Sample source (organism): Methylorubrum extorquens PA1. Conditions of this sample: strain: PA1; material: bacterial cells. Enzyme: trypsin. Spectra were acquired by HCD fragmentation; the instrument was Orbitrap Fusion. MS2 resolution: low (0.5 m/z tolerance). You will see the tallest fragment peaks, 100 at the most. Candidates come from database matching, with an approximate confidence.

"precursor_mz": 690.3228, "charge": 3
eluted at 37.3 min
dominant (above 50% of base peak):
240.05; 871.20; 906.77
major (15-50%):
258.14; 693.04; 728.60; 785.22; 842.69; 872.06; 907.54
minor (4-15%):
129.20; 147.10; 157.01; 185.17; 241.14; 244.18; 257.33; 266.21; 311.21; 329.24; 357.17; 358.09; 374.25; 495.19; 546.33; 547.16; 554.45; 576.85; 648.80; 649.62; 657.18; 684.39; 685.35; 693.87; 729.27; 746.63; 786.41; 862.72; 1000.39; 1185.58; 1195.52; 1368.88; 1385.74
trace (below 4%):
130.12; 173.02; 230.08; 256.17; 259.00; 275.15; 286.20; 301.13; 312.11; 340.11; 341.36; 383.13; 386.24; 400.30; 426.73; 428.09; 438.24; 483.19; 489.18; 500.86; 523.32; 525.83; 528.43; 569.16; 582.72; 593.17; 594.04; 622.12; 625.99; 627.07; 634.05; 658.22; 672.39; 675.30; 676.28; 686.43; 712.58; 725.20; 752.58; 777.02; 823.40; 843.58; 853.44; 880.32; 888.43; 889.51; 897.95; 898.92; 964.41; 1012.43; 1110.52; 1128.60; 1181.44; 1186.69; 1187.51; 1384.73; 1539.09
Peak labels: 147.10 [y1+], 275.15 [y2+], 374.25 [y3+], 546.33 [y5+], 1128.60 [y10+], 1185.58 [y11+], 657.18 [y12++], 1384.73 [y13+], 693.04 [y13++], 728.60 [y14++], 785.22 [y15++], 842.69 [y16++], 871.20 [y17++], 906.77 [y18++], 258.14 [b3+], 329.24 [b4+], 386.24 [b5+], 257.33 [y2-H2O+], 1110.52 [y10-H2O+], 240.05 [b3-H2O+], 311.21 [b4-H2O+], 547.16 [y5+ M+1], 1186.69 [y11+ M+1]
Proposed peptide: GSLAGDLAAQGEHNSDGDVQK [0.99]
PTMs: none
Formula: C83H133N27O35
Calculated mass: 2067.9457 Da
Matched intensity: 55%
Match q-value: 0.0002
From protein: Fructose-1,6-bisphosphatase class 1 (fbp, A9W1C8)
Species: Methylorubrum extorquens
Neutral mass: 2067.947 Da
Stretches of unproven order: G1-L3, E12-D16, G17-D18